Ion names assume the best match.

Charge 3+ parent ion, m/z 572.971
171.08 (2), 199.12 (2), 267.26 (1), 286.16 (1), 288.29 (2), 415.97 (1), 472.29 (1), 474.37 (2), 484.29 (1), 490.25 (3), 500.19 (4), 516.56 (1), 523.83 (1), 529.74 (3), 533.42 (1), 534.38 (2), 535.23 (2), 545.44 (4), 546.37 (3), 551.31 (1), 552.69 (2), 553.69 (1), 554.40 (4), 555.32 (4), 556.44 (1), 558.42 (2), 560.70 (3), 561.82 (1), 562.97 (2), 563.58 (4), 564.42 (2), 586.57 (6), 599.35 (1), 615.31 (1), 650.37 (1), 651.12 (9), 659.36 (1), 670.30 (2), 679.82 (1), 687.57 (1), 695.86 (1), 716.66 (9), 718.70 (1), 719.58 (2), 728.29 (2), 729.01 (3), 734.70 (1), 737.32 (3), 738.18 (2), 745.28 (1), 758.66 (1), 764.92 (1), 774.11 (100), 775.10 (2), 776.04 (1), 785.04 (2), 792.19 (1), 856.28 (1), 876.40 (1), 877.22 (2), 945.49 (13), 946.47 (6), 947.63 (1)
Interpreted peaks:
474.37 → y4+
529.74 → y10++
586.57 → y11++ +L
716.66 → y13++ +ME
774.11 → y14++ +D
171.08 → b2+ +AV
651.12 → y12++ or b13++
Putative peptide: AVDMELDATAILGNKR - 99%
Modified residues: none; Monoisotopic mass: 1715.8876 Da; Neutral mass: 1715.891 Da; Order not shown by the fragments: A1-V2, M4-E5, D7-L12, G13-R16

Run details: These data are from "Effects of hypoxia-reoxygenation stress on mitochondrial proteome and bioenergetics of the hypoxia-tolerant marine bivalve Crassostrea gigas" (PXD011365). Sample: Magallana gigas. Sample conditions: material: gill mitochondria. Protein digestion was performed with trypsin. Fragmentation used: CID. Fragments were measured at unit resolution, so match them within 0.5 m/z.